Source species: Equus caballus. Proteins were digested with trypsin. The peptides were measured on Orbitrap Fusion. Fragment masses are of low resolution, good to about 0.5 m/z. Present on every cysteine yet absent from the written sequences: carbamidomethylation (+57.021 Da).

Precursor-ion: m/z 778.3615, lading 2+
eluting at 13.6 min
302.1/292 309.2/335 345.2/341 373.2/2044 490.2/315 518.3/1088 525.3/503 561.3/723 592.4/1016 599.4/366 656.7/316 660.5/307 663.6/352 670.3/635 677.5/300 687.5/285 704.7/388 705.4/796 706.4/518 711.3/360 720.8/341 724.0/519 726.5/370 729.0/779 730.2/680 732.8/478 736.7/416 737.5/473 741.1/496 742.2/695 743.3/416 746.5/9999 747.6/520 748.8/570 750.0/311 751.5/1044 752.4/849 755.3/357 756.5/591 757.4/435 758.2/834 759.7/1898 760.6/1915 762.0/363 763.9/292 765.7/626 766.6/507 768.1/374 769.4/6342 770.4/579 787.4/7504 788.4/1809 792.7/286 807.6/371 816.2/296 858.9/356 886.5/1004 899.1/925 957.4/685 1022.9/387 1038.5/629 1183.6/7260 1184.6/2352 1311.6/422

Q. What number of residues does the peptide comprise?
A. Its length is 17 residues.

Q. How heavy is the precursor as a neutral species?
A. 1554.708 Da, the result of (m/z minus 1.00728) times 2.

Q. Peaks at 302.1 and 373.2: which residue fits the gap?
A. Gap: 71.1 | Match: alanine (A) | Residue mass: 71.0

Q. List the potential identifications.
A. M[Oxidation]PGAPEAVPGDGAGASR
Confidence: 0.99

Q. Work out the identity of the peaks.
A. y9 787.4, y13 1183.6, y13 M+1 1184.6, b4 373.2, y9 M+1 788.4, y6 518.3, b8-H2O 751.5, y13^2 592.4, y10 886.5, y11 957.4, b7 670.3, b11 1038.5, y15 1311.6, b6 599.4, a4 345.2, b3 302.1

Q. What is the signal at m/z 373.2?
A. m/z 373.2 is labelled b4, which refers to the first 4 residues (MPGA), charge 1+.